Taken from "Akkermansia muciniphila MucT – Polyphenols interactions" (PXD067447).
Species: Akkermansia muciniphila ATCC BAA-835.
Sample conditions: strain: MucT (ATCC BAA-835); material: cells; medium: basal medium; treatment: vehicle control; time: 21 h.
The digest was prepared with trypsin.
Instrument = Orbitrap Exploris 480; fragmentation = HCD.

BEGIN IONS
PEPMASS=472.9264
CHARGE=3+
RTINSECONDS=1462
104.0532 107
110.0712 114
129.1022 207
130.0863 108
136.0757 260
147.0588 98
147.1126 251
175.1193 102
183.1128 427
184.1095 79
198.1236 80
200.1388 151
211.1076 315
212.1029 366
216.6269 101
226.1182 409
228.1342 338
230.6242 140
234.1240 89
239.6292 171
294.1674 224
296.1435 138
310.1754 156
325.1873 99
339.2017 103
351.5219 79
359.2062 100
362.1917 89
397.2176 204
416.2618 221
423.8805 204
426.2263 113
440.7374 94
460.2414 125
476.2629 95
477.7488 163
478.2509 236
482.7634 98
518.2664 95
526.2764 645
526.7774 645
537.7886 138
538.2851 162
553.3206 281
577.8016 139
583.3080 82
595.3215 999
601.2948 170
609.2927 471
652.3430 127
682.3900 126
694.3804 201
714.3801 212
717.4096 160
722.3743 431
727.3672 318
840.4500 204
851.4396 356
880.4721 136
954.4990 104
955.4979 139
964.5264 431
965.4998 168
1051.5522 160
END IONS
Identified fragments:
mz,ion
147.1126,y1 +K
310.1754,y2 +Y
601.2948,y4 +QY
714.3801,y5 +L
851.4396,y6 +H
426.2263,y6++
964.5264,y7 +I
482.7634,y7++
595.3215,y9++ +PQ
397.2176,y9+++
652.3430,y10++ +N
228.1342,b2 +LN
325.1873,b3 +P
129.1022,y1-H2O
130.0863,y1-NH3
538.2851,y8-NH3++
211.1076,b2-NH3
200.1388,a2
339.2017,internal-PQI
476.2629,internal-PQIH
110.0712,Imm-H
136.0757,Imm-Y
Ranking:
1. LNPQIHLQYYK, probability 99%
Monoisotopic mass: 1415.7561 Da | Error: +0.9 ppm | Share of listed intensity explained: 37% | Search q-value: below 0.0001 | Species: Akkermansia muciniphila | Measured neutral mass: 1415.757 Da